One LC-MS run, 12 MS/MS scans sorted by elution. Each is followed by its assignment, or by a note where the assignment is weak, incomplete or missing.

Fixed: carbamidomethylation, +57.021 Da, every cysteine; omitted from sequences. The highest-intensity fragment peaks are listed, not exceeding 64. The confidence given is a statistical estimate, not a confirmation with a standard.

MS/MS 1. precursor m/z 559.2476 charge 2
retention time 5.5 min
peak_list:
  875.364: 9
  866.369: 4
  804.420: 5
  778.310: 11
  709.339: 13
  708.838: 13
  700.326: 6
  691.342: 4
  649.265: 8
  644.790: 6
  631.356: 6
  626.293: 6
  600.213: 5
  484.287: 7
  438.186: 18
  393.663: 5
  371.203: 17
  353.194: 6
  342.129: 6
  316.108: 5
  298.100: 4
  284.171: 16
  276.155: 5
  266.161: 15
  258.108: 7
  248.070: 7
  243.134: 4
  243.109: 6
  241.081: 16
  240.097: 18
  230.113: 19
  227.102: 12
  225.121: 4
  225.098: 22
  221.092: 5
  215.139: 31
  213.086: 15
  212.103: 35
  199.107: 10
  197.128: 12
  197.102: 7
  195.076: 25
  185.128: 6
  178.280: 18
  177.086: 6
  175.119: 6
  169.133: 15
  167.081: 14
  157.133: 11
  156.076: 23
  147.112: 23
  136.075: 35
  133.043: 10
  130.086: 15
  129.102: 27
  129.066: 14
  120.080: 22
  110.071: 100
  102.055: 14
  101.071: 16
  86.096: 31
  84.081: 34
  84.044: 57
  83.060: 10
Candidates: {"ELPEDEEEK": 0.80}
Peak identities:
| m/z | ion |
|---|---|
| 147.112 | y1+ |
| 276.155 | y2+ |
| 649.265 | y5+ |
| 778.310 | y6+ |
| 875.364 | y7+ |
| 438.186 | y7++ |
| 243.134 | b2+ |
| 129.102 | y1-H2O+ |
| 130.086 | y1-NH3+ |
| 225.121 | b2-H2O+ |
| 102.055 | a1+ |
| 215.139 | a2+ |
| 84.044 | imm(E-H2O) |
| 84.081 | imm(K-NH3) |
| 86.096 | imm(L/I) |

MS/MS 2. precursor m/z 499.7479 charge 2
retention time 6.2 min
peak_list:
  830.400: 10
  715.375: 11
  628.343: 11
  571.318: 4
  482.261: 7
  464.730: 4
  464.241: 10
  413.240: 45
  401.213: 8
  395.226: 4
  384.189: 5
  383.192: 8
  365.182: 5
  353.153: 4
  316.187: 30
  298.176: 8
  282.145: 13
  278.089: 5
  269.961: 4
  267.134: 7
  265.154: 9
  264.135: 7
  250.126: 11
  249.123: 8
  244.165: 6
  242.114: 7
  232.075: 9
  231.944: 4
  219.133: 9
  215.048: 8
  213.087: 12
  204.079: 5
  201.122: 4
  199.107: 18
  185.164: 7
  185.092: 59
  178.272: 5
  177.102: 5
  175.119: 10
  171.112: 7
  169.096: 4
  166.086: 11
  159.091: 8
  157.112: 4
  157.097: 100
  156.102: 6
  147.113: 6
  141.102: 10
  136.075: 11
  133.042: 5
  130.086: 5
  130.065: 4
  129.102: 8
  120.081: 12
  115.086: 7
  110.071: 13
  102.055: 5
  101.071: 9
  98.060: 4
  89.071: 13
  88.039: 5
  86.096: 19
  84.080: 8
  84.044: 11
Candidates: {"APDSGGLPER": 0.85}
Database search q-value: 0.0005
Protein: Far upstream element-binding protein 1 (FUBP1, Q96AE4)
Residues the ladder does not order: A1-P2, G6-L7, P8-E9
Peak identities:
| m/z | ion |
|---|---|
| 175.119 | y1+ |
| 401.213 | y3+ |
| 571.318 | y5+ |
| 628.343 | y6+ |
| 715.375 | y7+ |
| 830.400 | y8+ |
| 169.096 | b2+ |
| 384.189 | y3-NH3+ |
| 141.102 | a2+ |
| 84.044 | imm(E-H2O) |
| 86.096 | imm(L/I) |
| 88.039 | imm(D) |
| 102.055 | imm(E) |

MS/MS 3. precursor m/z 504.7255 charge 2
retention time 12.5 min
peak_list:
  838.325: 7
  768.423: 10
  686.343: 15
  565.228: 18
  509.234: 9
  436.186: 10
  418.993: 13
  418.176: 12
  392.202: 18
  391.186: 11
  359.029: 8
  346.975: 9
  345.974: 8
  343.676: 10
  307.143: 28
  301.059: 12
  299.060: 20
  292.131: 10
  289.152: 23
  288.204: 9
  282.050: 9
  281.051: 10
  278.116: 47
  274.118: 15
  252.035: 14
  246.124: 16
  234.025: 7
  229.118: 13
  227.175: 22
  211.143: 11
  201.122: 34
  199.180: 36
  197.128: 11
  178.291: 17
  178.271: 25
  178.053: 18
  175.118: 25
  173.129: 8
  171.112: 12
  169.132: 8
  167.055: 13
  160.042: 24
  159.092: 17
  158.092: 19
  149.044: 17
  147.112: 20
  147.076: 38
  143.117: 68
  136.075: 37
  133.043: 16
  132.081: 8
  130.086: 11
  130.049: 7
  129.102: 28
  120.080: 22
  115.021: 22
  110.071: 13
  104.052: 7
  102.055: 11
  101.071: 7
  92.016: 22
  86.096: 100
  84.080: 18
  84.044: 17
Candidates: {"GLSWEECK": 0.80}
Peak identities:
| m/z | ion |
|---|---|
| 147.112 | y1+ |
| 307.143 | y2+ |
| 436.186 | y3+ |
| 565.228 | y4+ |
| 171.112 | b2+ |
| 129.102 | y1-H2O+ |
| 130.086 | y1-NH3+ |
| 418.176 | y3-H2O+ |
| 143.117 | a2+ |
| 84.044 | imm(E-H2O) |
| 84.080 | imm(K-NH3) |
| 86.096 | imm(L/I) |
| 102.055 | imm(E) |
| 133.043 | imm(C(cam)) |
| 159.092 | imm(W) |

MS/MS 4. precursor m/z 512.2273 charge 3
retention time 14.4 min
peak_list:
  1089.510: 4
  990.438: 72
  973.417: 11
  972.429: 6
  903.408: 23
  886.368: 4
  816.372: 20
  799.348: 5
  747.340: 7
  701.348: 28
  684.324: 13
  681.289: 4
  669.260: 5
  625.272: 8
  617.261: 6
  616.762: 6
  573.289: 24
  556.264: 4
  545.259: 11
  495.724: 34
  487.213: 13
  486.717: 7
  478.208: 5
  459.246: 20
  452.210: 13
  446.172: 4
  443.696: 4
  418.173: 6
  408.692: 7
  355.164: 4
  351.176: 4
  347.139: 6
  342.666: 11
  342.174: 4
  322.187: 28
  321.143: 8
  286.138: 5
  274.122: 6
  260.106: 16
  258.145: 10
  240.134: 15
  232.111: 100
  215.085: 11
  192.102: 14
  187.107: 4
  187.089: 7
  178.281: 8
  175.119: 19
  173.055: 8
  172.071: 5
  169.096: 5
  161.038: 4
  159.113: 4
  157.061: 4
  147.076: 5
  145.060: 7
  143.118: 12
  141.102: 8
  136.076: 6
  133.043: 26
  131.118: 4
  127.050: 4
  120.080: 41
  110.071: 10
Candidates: {"N(deam)GICVSSDQNHFR": 0.98}
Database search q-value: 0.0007
Protein: Dickkopf-related protein 1 (DKK1, O94907)
Residues the ladder does not order: N1-G2
Peak identities:
| m/z | ion |
|---|---|
| 175.119 | y1+ |
| 322.187 | y2+ |
| 459.246 | y3+ |
| 573.289 | y4+ |
| 701.348 | y5+ |
| 351.176 | y5++ |
| 816.372 | y6+ |
| 408.692 | y6++ |
| 903.408 | y7+ |
| 452.210 | y7++ |
| 990.438 | y8+ |
| 495.724 | y8++ |
| 1089.510 | y9+ |
| 545.259 | y9++ |
| 625.272 | y10++ |
| 173.055 | b2+ |
| 286.138 | b3+ |
| 446.172 | b4+ |
| 556.264 | y4-NH3+ |
| 684.324 | y5-NH3+ |
| 342.666 | y5-NH3++ |
| 799.348 | y6-NH3+ |
| 443.696 | y7-NH3++ |
| 972.429 | y8-H2O+ |
| 973.417 | y8-NH3+ |
| 486.717 | y8-H2O++ |
| 487.213 | y8-NH3++ |
| 616.762 | y10-NH3++ |
| 145.060 | a2+ |
| 258.145 | a3+ |
| 418.173 | a4+ |
| 159.113 | internal VS-CO |
| 169.096 | internal VS-H2O |
| 187.107 | internal VS |
| 232.111 | internal CV-CO |
| 260.106 | internal CV |
| 274.122 | internal IC |
| 347.139 | internal CVS |
| 110.071 | imm(H) |
| 120.080 | imm(F) |
| 133.043 | imm(C(cam)) |
| 617.261 | y10-NH3++ 13C |

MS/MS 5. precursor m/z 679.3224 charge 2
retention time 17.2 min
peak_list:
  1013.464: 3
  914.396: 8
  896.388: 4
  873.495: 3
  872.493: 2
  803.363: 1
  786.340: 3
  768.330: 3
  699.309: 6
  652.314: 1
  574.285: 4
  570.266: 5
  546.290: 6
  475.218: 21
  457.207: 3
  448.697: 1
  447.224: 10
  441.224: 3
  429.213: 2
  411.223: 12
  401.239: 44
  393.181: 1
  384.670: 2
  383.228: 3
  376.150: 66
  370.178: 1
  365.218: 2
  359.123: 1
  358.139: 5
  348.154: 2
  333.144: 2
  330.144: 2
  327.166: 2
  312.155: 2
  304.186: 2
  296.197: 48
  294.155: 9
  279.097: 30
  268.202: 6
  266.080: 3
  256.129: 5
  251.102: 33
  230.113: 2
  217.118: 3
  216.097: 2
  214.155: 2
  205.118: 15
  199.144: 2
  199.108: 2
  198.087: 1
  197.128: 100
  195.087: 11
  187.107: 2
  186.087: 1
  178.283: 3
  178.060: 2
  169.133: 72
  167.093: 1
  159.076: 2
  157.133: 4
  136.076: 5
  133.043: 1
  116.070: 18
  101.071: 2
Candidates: {"GHVFEESQVAGTP": 0.90}
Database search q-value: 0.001
Protein: Elongation factor 2 (EEF2, P13639)
Residues the ladder does not order: G1-H2, A10-G11
Peak identities:
| m/z | ion |
|---|---|
| 116.070 | y1+ |
| 217.118 | y2+ |
| 195.087 | b2+ |
| 294.155 | b3+ |
| 441.224 | b4+ |
| 570.266 | b5+ |
| 699.309 | b6+ |
| 786.340 | b7+ |
| 914.396 | b8+ |
| 1013.464 | b9+ |
| 199.108 | y2-H2O+ |
| 256.129 | y3-H2O+ |
| 327.166 | y4-H2O+ |
| 768.330 | b7-H2O+ |
| 384.670 | b7-H2O++ |
| 896.388 | b8-H2O+ |
| 448.697 | b8-H2O++ |
| 167.093 | a2+ |
| 101.071 | imm(Q) |

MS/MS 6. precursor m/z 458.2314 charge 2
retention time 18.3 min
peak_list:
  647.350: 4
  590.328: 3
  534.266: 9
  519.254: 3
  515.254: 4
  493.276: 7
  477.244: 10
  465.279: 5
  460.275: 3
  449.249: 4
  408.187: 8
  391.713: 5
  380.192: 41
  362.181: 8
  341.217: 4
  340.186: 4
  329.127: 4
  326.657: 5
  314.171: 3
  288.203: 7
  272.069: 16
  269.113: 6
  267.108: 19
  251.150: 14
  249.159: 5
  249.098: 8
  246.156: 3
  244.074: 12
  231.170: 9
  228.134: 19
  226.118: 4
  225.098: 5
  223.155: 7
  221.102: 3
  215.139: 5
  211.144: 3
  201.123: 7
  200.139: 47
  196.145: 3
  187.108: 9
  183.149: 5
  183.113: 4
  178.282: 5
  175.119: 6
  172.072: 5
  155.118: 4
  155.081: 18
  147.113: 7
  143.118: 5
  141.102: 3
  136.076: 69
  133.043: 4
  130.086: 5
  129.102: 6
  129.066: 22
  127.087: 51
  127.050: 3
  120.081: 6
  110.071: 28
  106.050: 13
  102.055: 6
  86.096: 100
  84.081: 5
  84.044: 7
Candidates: {"GPLEHLYS": 0.45}
Peak identities:
| m/z | ion |
|---|---|
| 106.050 | y1+ |
| 269.113 | y2+ |
| 519.254 | y4+ |
| 155.081 | b2+ |
| 534.266 | b5+ |
| 647.350 | b6+ |
| 127.087 | a2+ |
| 183.149 | internal PL-CO |
| 211.144 | internal PL |
| 223.155 | internal HL-CO |
| 249.098 | internal EH-H2O |
| 251.150 | internal HL |
| 267.108 | internal EH |
| 340.186 | internal PLE |
| 362.181 | internal LEH-H2O |
| 380.192 | internal LEH |
| 477.244 | internal PLEH |
| 493.276 | internal LEHL |
| 590.328 | internal PLEHL |
| 84.044 | imm(E-H2O) |
| 86.096 | imm(L/I) |
| 102.055 | imm(E) |
| 110.071 | imm(H) |
| 136.076 | imm(Y) |

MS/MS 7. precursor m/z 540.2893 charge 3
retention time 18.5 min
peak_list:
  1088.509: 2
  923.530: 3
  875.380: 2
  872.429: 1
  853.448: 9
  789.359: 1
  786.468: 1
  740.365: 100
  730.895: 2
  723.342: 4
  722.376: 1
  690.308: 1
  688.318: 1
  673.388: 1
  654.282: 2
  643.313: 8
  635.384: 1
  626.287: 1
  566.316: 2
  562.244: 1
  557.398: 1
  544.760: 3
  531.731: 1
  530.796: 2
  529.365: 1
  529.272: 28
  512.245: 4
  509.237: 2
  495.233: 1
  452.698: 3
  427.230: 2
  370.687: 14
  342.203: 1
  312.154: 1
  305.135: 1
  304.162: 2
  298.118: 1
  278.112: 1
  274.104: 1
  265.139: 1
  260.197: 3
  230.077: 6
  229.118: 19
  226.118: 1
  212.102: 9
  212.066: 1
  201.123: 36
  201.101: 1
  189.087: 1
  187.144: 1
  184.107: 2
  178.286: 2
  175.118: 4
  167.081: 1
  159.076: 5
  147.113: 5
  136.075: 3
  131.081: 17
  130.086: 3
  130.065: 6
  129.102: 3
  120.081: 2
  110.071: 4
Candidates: {"SADTLAHHNDIALLK": 0.99}
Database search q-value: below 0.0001
Protein: Urokinase-type plasminogen activator (PLAU, P00749)
Residues the ladder does not order: S1-A2, T4-L5, N9-D10, I11-A12
Peak identities:
| m/z | ion |
|---|---|
| 147.113 | y1+ |
| 260.197 | y2+ |
| 187.144 | y3++ |
| 557.398 | y5+ |
| 786.468 | y7+ |
| 923.530 | y8+ |
| 530.796 | y9++ |
| 566.316 | y10++ |
| 673.388 | y12++ |
| 730.895 | y13++ |
| 159.076 | b2+ |
| 274.104 | b3+ |
| 531.731 | b10++ |
| 129.102 | y1-H2O+ |
| 130.086 | y1-NH3+ |
| 722.376 | y13-NH3++ |
| 131.081 | a2+ |
| 110.071 | imm(H) |

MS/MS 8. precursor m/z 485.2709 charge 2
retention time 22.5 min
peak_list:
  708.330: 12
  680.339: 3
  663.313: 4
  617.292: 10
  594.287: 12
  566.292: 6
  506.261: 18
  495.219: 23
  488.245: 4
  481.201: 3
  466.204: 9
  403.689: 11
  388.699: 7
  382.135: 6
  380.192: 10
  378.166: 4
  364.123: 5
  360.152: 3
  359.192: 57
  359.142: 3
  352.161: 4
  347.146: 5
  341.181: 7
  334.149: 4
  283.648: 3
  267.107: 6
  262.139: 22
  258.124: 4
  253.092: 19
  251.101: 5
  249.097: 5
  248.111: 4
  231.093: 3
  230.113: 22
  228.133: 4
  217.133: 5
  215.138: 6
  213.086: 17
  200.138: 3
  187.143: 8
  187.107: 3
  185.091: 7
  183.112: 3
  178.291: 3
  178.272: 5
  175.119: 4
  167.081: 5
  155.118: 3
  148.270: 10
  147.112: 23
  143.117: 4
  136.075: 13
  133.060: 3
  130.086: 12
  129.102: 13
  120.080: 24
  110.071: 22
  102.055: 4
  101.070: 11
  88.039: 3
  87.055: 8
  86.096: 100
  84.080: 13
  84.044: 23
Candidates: {"SVGPPGASGLK": 0.30}
Peak identities:
| m/z | ion |
|---|---|
| 147.112 | y1+ |
| 187.107 | b2+ |
| 341.181 | b4+ |
| 566.292 | b7+ |
| 129.102 | y1-H2O+ |
| 130.086 | y1-NH3+ |
| 84.080 | imm(K-NH3) |
| 86.096 | imm(L/I) |

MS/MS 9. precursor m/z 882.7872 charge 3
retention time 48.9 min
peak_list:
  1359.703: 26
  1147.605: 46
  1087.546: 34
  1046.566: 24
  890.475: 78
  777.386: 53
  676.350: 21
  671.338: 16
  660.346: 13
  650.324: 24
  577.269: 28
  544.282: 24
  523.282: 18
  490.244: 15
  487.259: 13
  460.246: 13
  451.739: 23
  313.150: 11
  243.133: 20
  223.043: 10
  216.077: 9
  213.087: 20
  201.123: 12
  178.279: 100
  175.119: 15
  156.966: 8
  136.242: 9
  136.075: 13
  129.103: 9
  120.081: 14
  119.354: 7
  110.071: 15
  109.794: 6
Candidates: {"LSPPTNLHLEANPDTGVLTVSWER": 0.90}
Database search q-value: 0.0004
Protein: Fibronectin (FN1, P02751)
Residues the ladder does not order: L1-S2, P3-N12, P13-D14, G16-V17, W22-E23
Peak identities:
| m/z | ion |
|---|---|
| 175.119 | y1+ |
| 490.244 | y3+ |
| 577.269 | y4+ |
| 676.350 | y5+ |
| 777.386 | y6+ |
| 890.475 | y7+ |
| 1046.566 | y9+ |
| 1147.605 | y10+ |
| 1359.703 | y12+ |
| 201.123 | b2+ |
| 671.338 | y12-H2O++ |
| 213.087 | internal PD |
| 243.133 | internal LE |
| 313.150 | internal PTN |
| 660.346 | internal PPTNLH |
| 110.071 | imm(H) |

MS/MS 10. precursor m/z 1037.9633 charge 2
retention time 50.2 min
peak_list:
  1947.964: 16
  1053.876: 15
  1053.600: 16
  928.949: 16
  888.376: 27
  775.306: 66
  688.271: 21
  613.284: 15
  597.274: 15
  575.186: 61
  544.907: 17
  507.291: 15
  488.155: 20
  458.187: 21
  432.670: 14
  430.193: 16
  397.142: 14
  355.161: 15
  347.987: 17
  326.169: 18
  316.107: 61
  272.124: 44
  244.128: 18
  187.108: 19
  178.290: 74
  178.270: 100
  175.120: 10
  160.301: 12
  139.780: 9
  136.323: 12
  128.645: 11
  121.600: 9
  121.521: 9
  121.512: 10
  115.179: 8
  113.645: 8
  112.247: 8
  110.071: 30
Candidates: {"DGVADVSIEDSVISLSGDHC": 0.90}
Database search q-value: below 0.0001
Protein: Superoxide dismutase [Cu-Zn] (SOD1, P00441)
Residues the ladder does not order: D1-V3, A4-D5, V6-I13, G17-D18, H19-C20
Peak identities:
| m/z | ion |
|---|---|
| 316.107 | y2+ |
| 488.155 | y4+ |
| 575.186 | y5+ |
| 688.271 | y6+ |
| 775.306 | y7+ |
| 272.124 | b3+ |
| 458.187 | b5+ |
| 244.128 | a3+ |
| 430.193 | a5+ |
| 187.108 | internal VS |
| 110.071 | imm(H) |

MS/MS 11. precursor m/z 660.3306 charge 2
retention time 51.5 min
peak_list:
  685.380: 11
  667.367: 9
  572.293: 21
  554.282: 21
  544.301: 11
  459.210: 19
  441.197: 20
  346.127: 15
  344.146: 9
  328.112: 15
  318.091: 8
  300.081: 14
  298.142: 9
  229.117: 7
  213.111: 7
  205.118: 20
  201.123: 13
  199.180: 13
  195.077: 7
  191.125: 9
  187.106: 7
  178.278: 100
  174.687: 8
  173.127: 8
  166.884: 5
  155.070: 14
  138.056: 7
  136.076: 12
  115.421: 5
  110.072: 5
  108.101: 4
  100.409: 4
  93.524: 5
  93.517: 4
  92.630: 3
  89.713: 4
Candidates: {"ETDLLLDDSLVS": 0.90}
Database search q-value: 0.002
Protein: Peroxiredoxin-5, mitochondrial (PRDX5, P30044)
Residues the ladder does not order: E1-D3, D7-L10, V11-S12
Peak identities:
| m/z | ion |
|---|---|
| 205.118 | y2+ |
| 346.127 | b3+ |
| 459.210 | b4+ |
| 572.293 | b5+ |
| 685.380 | b6+ |
| 187.106 | y2-H2O+ |
| 328.112 | b3-H2O+ |
| 441.197 | b4-H2O+ |
| 554.282 | b5-H2O+ |
| 667.367 | b6-H2O+ |
| 544.301 | a5+ |
| 300.081 | internal DDS-H2O |
| 318.091 | internal DDS |
| 344.146 | internal LDD |

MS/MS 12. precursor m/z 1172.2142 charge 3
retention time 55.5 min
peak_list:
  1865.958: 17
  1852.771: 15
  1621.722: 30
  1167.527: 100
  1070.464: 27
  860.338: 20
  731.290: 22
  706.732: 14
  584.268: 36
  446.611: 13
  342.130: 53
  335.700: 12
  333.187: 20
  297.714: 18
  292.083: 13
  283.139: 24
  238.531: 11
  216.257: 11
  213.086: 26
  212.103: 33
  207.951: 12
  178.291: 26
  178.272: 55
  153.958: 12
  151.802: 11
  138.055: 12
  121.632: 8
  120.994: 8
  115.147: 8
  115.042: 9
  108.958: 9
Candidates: {"LGLGIDEDEVAAEEPNAAVPDEIPPLEGD(-h2o)EDASR": 0.15, "LGLGIDEDEVAAEEPNAAVPDEIPPLEGDED(-h2o)ASR": 0.15}
Positional isomers that this scan does not fully resolve.
Peak identities, taking the likeliest candidate:
| m/z | ion |
|---|---|
| 333.187 | y3+ |
| 731.290 | y7+ |
| 860.338 | y8+ |
| 1070.464 | y10+ |
| 1167.527 | y11+ |
| 584.268 | y11++ |
| 1621.722 | y15+ |
| 283.139 | internal PNA |
| 342.130 | internal PDE |

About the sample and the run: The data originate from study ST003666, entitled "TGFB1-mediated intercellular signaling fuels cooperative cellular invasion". Source organism: Homo sapiens. Conditioned media from leader and follower cultures; label-free LC-MS/MS proteomics on Orbitrap Fusion Lumos, searched against human UniProtKB/Swiss-Prot. Proteolysis was carried out with trypsin. MS instrument: Thermo Orbitrap Fusion Lumos Tribrid | fragmentation: HCD.